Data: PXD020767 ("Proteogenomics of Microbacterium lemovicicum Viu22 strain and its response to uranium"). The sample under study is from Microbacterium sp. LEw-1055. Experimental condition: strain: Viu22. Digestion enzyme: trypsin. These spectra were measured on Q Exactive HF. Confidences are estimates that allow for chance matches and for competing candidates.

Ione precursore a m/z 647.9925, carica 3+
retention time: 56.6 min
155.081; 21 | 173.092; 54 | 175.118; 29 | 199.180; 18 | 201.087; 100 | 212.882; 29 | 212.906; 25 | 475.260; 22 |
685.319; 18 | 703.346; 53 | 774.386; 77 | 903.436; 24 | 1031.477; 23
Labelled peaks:
175.118	y1 +R
475.260	y4 +TQA
703.346	y6 +NN
774.386	y7 +A
903.436	y8 +E
1031.477	y9 +Q
201.087	b2 +AE
685.319	b7
173.092	a2
Candidate peptides:
1. AEAEQGVLLQEANNTQAR (prob. 0.90)
Modified residues: none; Chemical formula: C79H132N26O31; Theoretical neutral mass: 1940.9552 Da; Mass error: +0.3 ppm; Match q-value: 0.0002; Order taken from the database: A1-E2, A3-V7, T15-A17